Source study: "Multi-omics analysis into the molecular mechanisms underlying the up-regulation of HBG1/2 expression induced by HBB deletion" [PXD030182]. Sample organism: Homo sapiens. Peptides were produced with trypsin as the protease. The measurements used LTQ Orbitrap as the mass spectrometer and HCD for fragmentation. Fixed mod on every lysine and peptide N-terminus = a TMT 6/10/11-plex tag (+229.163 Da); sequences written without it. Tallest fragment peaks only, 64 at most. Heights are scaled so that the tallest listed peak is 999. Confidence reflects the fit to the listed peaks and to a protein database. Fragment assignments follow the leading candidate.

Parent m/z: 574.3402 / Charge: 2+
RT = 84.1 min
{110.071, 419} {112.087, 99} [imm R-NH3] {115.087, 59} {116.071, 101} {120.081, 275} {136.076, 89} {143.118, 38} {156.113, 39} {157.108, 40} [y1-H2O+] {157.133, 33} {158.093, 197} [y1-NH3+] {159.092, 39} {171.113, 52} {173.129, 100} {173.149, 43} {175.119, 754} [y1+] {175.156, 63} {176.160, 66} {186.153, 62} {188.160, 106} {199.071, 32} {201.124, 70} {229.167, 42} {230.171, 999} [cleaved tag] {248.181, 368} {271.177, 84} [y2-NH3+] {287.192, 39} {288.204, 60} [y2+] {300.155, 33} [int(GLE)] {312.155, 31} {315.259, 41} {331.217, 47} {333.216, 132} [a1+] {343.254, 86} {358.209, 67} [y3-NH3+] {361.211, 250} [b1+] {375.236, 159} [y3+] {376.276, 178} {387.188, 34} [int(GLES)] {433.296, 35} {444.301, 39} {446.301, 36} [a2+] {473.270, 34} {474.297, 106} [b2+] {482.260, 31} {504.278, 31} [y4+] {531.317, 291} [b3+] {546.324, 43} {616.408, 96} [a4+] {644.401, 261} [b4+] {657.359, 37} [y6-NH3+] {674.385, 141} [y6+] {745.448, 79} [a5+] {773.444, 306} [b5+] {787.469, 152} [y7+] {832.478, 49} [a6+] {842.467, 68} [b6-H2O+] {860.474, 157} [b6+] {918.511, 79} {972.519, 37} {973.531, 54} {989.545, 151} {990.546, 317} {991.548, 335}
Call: MIGLESLR
Estimated confidence: 99%
Chemical formula: C47[13C]4H91N12[15N]O14S | Calculated mass: 1146.6634 Da | Error: +2.2 ppm | Species: Homo sapiens | Precursor neutral mass: 1146.666 Da | Order not fixed by the main ion series: none